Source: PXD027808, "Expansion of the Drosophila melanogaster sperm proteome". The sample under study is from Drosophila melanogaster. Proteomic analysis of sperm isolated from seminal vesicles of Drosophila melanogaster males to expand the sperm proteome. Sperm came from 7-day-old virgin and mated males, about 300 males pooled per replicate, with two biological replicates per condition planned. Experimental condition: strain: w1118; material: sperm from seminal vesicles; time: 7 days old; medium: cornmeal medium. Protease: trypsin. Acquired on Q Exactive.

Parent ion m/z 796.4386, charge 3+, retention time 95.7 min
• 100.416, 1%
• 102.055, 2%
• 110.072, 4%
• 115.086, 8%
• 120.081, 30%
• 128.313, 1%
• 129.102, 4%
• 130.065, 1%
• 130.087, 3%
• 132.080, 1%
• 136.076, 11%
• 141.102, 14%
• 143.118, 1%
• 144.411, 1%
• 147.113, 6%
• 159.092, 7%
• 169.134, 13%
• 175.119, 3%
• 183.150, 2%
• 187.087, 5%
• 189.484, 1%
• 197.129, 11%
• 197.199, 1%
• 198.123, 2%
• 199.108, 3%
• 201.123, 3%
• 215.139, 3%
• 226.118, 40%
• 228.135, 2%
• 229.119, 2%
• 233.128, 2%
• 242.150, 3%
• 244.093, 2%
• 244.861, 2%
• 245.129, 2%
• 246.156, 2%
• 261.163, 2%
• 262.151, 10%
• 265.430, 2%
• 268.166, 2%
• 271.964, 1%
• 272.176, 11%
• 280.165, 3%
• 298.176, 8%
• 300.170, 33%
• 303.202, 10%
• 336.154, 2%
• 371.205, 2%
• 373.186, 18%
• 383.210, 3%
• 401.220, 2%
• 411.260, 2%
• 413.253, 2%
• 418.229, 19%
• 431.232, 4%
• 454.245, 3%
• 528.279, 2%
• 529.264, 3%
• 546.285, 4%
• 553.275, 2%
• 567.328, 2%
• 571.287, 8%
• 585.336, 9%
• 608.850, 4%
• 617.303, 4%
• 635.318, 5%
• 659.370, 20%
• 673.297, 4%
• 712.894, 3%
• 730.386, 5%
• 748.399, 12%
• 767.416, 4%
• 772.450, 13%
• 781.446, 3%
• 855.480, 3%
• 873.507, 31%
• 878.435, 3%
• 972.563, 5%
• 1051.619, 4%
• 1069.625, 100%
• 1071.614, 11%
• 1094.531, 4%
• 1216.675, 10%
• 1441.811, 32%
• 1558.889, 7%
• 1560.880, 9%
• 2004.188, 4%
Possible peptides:
  IWLTAYPTPQFPVTILQN(deam)GVK (99%)
Modified residues: deamidation on N18
Bonds covered: 15 of 20
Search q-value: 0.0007
Protein match: Dynein heavy chain at 62B (Dhc62B, Q7KVA7)
Taxon: Drosophila melanogaster
Residues the ladder does not order: I1-W2, T4-A5, P7-T8, P9-Q10, G19-V20
Matched peaks: y1 at 147.113; y3 at 303.202; y4 at 418.229; y5 at 546.285; y6 at 659.370; y7 at 772.450; y8 at 873.507; y9 at 972.563; y10 at 1069.625; y11 at 1216.675; y11++ at 608.850; y13 at 1441.811; b2 at 300.170; b3 at 413.253; b5 at 585.336; b6 at 748.399; y1-H2O at 129.102; y1-NH3 at 130.087; y5-NH3 at 529.264; y8-H2O at 855.480; y10-H2O at 1051.619; y13-NH3++ at 712.894; b5-H2O at 567.328; b6-H2O at 730.386; a2 at 272.176; internal PV-CO at 169.134; internal PV at 197.129; internal PQ-CO at 198.123; internal PT at 199.108; internal VT at 201.123; internal LT at 215.139; internal PQ at 226.118; internal LQ at 242.150; internal QN(deam) at 244.093; internal FP at 245.129; internal PVT-H2O at 280.165; internal PVT at 298.176; internal TAY at 336.154; internal PQF at 373.186; internal WLT-H2O at 383.210; internal WLT at 401.220; internal PVTI at 411.260; internal PTPQF at 571.287; immonium F at 120.081; immonium Y at 136.076; immonium W at 159.092